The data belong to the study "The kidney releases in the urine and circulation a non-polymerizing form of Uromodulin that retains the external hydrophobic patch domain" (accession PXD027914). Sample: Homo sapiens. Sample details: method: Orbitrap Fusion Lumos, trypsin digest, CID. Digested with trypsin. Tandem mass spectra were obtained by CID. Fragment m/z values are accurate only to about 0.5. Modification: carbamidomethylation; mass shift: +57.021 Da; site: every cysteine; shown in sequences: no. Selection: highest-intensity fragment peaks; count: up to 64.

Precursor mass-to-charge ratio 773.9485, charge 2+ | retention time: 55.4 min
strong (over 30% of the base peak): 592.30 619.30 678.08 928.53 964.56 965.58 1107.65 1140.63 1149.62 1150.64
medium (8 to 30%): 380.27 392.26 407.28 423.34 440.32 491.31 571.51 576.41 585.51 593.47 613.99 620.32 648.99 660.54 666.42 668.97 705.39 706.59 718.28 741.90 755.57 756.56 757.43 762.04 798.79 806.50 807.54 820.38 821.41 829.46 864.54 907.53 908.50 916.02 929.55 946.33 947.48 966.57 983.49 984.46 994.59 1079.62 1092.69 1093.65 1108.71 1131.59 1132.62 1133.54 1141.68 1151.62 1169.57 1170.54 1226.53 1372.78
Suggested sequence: LHRPDVYLLPPAR
Confidence: very strong
Other contenders: none
Elemental formula: C72H115N21O17
Error: +2.9 ppm
Explained intensity: 38%
Cleavages seen: 8 of 12
Specificity: one end was not made by the enzyme
Order not shown by the fragments: L1-H2, P4-D5, P10-A12
Annotation: 440.32 is y4, 666.42 is y6, 829.46 is y7, 928.53 is y8, 1140.63 is y10, 648.99 is y11 2+, 407.28 is b3, 619.30 is b5, 718.28 is b6, 994.59 is b8, 1107.65 is b9, 1372.78 is b12, 1079.62 is a9, 620.32 is b5 M+1, 929.55 is y8 M+1, 1108.71 is b9 M+1, 1141.68 is y10 M+1